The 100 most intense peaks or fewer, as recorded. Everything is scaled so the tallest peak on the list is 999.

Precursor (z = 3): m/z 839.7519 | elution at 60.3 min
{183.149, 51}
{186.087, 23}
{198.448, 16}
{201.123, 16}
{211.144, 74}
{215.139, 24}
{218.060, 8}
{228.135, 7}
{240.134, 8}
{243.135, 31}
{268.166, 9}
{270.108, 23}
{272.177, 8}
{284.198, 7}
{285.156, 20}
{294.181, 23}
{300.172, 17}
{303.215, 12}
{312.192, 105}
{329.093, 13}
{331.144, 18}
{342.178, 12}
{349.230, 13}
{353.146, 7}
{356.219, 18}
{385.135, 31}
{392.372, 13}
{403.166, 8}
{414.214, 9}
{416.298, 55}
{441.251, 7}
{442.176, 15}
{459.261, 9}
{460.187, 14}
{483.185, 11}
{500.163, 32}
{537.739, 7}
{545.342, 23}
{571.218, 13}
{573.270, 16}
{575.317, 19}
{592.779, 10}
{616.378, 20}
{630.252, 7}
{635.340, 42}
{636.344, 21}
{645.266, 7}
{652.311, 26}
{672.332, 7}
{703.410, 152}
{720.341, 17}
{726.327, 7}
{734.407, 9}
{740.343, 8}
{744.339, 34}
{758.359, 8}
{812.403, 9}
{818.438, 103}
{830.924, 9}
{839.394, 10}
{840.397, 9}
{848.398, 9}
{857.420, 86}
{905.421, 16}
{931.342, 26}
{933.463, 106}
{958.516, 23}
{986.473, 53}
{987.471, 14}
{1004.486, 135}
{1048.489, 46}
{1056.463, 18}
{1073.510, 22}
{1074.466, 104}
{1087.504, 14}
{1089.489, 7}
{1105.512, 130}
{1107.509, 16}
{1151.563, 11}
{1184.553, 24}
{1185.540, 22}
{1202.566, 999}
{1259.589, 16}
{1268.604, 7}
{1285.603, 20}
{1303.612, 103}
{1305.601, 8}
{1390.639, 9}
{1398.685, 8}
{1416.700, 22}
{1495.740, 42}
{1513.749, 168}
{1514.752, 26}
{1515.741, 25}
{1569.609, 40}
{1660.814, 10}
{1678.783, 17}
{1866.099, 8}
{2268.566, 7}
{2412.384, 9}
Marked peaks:
ion	m/z
y2	303.215
y3	416.298
y4	545.342
y5	616.378
y6	703.410
y7	818.438
y8	933.463
y9	1048.489
y10	1105.512
y11	1202.566
y12	1303.612
y12++	652.311
y13	1416.700
y14	1513.749
y15	1660.814
b3	285.156
b4	342.178
b7	744.339
b8	857.420
b9	1004.486
y10-H2O	1087.504
y11-H2O	1184.553
y11-NH3	1185.540
y11-H2O++	592.779
y12-H2O	1285.603
y13-H2O	1398.685
y14-H2O	1495.740
b7-H2O	726.327
b9-H2O	986.473
internal-PL-CO	183.149
internal-GQ	186.087
internal-PL	211.144
internal-LT	215.139
internal-GC(cam)	218.060
internal-LE	243.135
internal-PGD	270.108
internal-PLT-H2O	294.181
internal-PLT	312.192
internal-GC(cam)L	331.144
internal-LEL	356.219
internal-PGDD	385.135
internal-C(cam)LE	403.166
internal-FPLT	459.261
internal-GC(cam)LE	460.187
internal-PGDDD	500.163
b9-H2O 13C	987.471
y14 13C	1514.752
Interpretation: VGQGC(cam)LELFPLTPGDDDSAELRK
Confidence: 99%
Runners-up: n/a
Mass error: +4.8 ppm | Matched intensity: 79% | Observed mass: 2516.234 Da

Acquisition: The sample originates from Schistosoma mansoni. Recorded for this sample: material: esophageal fragment; time: adult, 45 days after mouse infection. Proteolysis was carried out with trypsin.